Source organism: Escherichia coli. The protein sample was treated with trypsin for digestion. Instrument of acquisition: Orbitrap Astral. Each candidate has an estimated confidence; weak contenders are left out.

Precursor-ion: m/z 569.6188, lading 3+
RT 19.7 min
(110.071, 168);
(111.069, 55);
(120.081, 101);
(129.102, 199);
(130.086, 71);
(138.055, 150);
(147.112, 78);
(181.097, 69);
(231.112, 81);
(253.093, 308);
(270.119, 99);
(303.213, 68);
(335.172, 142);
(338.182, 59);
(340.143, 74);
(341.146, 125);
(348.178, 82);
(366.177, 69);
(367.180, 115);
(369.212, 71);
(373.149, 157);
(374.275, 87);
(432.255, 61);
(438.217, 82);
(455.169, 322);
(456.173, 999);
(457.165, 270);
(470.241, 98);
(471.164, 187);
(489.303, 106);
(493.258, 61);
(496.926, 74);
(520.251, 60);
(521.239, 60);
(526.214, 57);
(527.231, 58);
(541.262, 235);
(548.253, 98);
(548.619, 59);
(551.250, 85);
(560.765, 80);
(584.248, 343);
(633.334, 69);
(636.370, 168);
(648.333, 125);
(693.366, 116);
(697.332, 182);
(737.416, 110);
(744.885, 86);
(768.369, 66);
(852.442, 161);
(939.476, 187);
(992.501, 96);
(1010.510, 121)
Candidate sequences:
1. AM[Oxidation]HDIIASDTFDKVK - 0.99
Elemental formula: C74H119N19O25S | Monoisotopic mass: 1705.8345 Da | Mass error: +0.0 ppm | Share of listed intensity explained: 41% | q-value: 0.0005 | Protein match: Periplasmic chaperone Spy (spy, P77754) | Organism: Escherichia coli | Neutral mass: 1705.835 Da | Order not fixed by the main ion series: A1-M2, H3-D4, K13-V14
Annotated peaks: y1+ = 147.112, y3+ = 374.275, y4+ = 489.303, y5+ = 636.370, y6+ = 737.416, y6++ = 369.212, y7+ = 852.442, y8+ = 939.476, y8++ = 470.241, y9+ = 1010.510, y13++ = 744.885, y13+++ = 496.926, b4+ = 471.164, b5+ = 584.248, b6+ = 697.332, b7+ = 768.369, y1-H2O+ = 129.102, y1-NH3+ = 130.086, y9-H2O+ = 992.501, b5-CH4SO+ = 520.251, b6-CH4SO+ = 633.334, b10-H2O++ = 527.231, HDI internal = 366.177, Imm-H = 110.071, Imm-F = 120.081